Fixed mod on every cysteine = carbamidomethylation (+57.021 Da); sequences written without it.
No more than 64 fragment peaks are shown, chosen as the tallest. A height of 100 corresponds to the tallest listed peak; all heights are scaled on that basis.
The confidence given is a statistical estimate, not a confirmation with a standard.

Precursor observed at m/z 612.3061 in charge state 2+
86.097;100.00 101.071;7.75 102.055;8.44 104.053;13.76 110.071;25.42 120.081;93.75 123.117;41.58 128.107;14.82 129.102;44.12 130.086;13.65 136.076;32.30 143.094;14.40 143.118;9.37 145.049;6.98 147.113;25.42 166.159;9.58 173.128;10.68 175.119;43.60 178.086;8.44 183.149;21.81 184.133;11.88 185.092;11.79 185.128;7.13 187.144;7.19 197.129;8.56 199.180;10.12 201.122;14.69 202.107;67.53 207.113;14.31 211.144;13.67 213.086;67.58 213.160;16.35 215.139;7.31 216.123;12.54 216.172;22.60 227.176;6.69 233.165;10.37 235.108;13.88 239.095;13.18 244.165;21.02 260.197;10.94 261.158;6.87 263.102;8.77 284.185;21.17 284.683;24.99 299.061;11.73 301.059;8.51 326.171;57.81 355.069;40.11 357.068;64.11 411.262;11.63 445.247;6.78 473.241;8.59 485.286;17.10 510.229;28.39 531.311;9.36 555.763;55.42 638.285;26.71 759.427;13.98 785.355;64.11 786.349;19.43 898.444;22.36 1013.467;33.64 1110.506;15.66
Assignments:
175.12,y1
510.23,y4
638.29,y5
785.36,y6
898.44,y7
1013.47,y8
555.76,y9²⁺
211.14,b2
326.17,b3
183.15,a2
185.09,internal-PD-CO
213.09,internal-PD
233.17,internal-IF-CO
261.16,internal-IF
473.24,internal-PDIF
86.10,L/I immonium
101.07,Q immonium
120.08,F immonium
136.08,Y immonium
Call: LPDIFQGYDR (99%)
Mods: none; Calculated monoisotopic mass: 1222.5982 Da; Matched intensity: 47%; Backbone bonds with an ion: 7 of 9

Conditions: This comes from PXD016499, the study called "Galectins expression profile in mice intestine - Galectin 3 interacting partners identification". This one is from Mus musculus. The proteins were cleaved with trypsin. Fragmentation | HCD.